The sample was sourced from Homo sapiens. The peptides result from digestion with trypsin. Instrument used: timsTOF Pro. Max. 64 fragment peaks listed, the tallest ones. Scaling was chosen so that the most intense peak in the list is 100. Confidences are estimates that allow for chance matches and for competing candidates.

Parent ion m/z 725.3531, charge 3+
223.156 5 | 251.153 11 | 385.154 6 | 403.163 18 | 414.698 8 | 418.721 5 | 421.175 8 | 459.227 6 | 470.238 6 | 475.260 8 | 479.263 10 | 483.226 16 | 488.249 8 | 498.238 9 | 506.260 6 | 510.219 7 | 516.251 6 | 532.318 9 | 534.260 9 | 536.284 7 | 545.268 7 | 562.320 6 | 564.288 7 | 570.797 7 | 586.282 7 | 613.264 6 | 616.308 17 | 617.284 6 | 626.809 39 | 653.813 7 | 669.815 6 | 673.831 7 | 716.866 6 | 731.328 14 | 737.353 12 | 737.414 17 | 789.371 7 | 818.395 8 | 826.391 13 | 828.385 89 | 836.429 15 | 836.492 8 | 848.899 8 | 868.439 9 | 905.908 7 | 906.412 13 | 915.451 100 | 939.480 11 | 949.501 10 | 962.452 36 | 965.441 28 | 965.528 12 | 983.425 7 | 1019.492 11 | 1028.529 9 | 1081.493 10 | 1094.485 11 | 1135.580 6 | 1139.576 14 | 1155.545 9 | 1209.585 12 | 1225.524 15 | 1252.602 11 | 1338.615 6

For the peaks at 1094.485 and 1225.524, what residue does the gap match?
It works out to 131.039, which fits methionine (M) (residue mass 131.040).

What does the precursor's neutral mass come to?
Evaluating 3 × (m/z − 1.00728) gives 2173.037 Da.

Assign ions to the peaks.
545.268: y5, 731.328: y7 +GE, 828.385: y8 +P, 414.698: y8^2, 965.441: y9 +H, 483.226: y9^2, 1094.485: y10 +E, 1225.524: y11 +M, 613.264: y11^2, 1338.615: y12 +I, 669.815: y12^2, 905.908: y18^2, 962.452: y19^2 +L, 251.153: b2 +HI, 479.263: b4 +LD, 536.284: b5 +G, 737.353: b8 +GSG, 836.429: b9 +V, 418.721: b9^2, 949.501: b10 +I, 475.260: b10^2, 1209.585: b12 +ME, 673.831: b13^2 +H, 223.156: a2, 906.412: y18^2 13C

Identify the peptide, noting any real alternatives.
HILDGGSGVIMEHPGEESPGR
Match probability: 99%
Looks chimeric with: EFGSLPTTPSEQR (2+, m/z 724.85): 421.175: b4, 534.260: b5, 616.308: y5, 915.451: y8